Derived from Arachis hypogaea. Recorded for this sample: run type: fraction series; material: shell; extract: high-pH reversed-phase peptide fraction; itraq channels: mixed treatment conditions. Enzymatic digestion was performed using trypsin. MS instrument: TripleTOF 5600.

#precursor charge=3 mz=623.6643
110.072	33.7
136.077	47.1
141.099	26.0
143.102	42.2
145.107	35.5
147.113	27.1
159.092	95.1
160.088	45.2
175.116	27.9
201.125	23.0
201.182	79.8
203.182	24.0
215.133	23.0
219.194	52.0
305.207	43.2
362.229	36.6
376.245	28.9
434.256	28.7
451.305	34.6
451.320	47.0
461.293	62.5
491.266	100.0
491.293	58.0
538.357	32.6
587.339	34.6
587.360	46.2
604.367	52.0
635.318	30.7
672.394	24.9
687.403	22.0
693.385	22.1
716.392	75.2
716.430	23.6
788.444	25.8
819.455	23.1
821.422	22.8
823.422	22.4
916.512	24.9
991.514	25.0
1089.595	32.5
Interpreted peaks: {"175.116": "y1", "376.245": "b1", "587.360": "y5", "604.367": "b3", "687.403": "b4-H2O", "716.392": "y6", "788.444": "b5-H2O", "916.512": "y8"}
Interpretation: (itraq8)-ADLTTM(ox)SIEGLLER, good
Cleavages seen: 6 of 13 | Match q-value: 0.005 | Measured neutral mass: 1867.971 Da | Order not shown by the fragments: D2-L3, T4-M6, S7-I8, G10-E13